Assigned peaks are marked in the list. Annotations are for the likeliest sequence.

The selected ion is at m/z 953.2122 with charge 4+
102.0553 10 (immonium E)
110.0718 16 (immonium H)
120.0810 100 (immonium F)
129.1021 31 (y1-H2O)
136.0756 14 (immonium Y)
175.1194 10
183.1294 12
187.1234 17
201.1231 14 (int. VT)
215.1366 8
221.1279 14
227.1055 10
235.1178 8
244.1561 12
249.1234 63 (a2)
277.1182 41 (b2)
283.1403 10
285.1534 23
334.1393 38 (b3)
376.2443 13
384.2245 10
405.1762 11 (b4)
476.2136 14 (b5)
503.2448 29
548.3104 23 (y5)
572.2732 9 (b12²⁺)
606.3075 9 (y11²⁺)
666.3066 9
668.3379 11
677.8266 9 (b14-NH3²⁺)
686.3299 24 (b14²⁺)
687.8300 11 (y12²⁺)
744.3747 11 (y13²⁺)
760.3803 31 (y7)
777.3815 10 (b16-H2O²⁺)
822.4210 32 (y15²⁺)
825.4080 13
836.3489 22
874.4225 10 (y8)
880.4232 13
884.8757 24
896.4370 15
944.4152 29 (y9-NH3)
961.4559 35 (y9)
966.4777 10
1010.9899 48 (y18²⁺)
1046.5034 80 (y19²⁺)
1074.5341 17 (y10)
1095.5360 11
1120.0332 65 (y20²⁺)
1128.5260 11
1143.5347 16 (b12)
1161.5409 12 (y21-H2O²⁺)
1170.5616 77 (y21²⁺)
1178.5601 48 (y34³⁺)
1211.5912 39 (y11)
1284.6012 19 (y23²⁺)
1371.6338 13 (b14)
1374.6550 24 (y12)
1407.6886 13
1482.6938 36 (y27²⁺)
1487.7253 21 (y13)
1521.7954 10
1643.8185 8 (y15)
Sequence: FEGAAAGNKPEAVEVTFADFDGVLYHISNPN[+0.9840]GDKTK - 0.95
Formula: C170H253N43O57 | Theoretical neutral mass: 3808.8220 Da | Error: -0.6 ppm | Matched intensity: 77% | Cleavages seen: 21 of 35 | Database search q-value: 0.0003 | Neutral mass: 3808.820 Da | Residues whose order the peaks leave open: F1-E2, A6-K9, P10-A12, D19-D21, G22-V23, P30-N31, G32-K36

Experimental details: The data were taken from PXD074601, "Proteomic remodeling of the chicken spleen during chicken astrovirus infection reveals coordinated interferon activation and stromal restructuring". Sample from Gallus gallus. Experimental condition: strain: specific-pathogen-free White Leghorn; material: spleen; time: 4 days post-infection. The proteins were cleaved with trypsin. Spectrometer: Q Exactive.